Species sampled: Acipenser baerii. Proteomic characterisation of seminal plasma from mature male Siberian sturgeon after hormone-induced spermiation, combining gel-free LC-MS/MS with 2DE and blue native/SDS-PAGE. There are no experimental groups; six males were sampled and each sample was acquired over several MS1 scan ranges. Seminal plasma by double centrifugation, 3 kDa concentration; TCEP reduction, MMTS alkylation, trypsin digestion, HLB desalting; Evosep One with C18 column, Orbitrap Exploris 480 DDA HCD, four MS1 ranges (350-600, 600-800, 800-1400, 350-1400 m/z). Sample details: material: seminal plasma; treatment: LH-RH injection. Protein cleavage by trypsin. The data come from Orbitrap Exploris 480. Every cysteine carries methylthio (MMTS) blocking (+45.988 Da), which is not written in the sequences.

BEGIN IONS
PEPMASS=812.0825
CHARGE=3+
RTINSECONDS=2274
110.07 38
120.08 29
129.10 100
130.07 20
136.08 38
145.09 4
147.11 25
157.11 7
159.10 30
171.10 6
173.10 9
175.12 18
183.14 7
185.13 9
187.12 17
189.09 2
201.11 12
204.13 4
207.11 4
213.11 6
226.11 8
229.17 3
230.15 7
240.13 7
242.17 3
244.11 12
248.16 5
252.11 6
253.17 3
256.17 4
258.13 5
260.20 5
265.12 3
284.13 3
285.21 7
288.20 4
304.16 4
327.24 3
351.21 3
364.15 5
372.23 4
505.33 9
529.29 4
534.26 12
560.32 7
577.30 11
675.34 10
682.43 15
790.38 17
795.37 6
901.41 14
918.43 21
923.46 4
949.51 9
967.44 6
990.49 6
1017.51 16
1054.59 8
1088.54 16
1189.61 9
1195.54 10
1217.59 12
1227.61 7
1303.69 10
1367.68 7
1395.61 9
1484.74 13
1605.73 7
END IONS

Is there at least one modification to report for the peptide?
Negative.

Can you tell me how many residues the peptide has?
21 residues.

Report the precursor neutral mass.
2433.226 Da, which is the difference m/z − 1.00728 multiplied by 3.

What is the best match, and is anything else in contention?
VKVQDKEVGAYEAVQDDNWLK, probability 99%

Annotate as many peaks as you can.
{"y1": 147.11, "y2": 260.20, "y4": 560.32, "y5": 675.34, "y6": 790.38, "y7": 918.43, "y8": 1017.51, "y9": 1088.54, "y10": 1217.59, "y17++": 990.49, "b3": 327.24, "b10": 1054.59, "y7-NH3": 901.41, "y14-H2O++": 795.37, "internal AYE": 364.15, "Y immonium": 136.08}

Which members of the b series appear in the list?
b3 and b10.

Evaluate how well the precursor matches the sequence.
Calculated m/z: 812.0798; error: +3.3 ppm.

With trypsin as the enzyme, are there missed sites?
The chain stayed uncut after K2 and K6, which makes 2.

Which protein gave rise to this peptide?
Malate dehydrogenase (EOD39_2447, A0A444U1B1, Acipenser ruthenus), residues 245 to 265 (other genes whose proteins hold it: 1).